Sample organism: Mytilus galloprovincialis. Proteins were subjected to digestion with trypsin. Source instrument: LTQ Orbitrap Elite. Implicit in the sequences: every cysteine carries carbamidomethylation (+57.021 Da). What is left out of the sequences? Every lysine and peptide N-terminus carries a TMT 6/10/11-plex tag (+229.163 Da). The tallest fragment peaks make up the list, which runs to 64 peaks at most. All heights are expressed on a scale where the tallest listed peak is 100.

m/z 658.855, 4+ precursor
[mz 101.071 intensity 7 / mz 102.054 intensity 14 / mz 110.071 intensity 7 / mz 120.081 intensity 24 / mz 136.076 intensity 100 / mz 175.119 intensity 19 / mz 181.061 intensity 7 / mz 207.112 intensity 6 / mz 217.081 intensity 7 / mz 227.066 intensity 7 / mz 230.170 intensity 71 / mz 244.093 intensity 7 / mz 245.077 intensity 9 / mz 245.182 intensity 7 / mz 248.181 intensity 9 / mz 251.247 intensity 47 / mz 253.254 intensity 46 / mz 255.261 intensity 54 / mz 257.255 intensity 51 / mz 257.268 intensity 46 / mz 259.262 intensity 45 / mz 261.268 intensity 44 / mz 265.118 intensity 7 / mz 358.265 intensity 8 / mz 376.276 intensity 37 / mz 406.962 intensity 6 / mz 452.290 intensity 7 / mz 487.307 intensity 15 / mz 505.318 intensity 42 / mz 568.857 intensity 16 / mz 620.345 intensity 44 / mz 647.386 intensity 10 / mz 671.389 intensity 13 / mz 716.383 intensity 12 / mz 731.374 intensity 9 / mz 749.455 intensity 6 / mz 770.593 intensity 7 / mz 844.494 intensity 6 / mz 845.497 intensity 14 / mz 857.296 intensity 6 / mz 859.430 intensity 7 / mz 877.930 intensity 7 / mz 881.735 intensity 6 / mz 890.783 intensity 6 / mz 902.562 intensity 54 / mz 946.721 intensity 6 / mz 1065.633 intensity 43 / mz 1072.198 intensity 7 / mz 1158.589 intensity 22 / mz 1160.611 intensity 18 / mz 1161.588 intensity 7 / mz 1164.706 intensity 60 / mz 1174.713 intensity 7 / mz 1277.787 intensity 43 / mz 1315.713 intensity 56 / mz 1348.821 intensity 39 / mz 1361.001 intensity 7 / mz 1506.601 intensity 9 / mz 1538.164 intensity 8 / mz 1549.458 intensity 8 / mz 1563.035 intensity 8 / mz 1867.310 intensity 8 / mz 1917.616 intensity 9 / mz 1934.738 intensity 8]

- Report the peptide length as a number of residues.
  Number of residues: 16.

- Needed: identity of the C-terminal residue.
  It is lysine (K).

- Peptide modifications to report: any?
  No, none to report.

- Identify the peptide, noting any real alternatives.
  SKIDYVLAYEDEQDEK, probability 0.99

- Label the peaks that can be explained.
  {"Q immonium": 101.071, "E immonium": 102.054, "Y immonium": 136.076, "tag ion": 230.170, "y1-H2O": 358.265, "y1": 376.276, "y2-H2O": 487.307, "y2": 505.318, "y3": 620.345, "y4-NH3": 731.374, "y5-H2O": 859.430, "b4": 902.562, "b5": 1065.633, "b6": 1164.706, "b7": 1277.787, "b8": 1348.821}

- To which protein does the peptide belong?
  Anoctamin (MGAL_10B007630, A0A8B6D6T7), residues 139 to 154.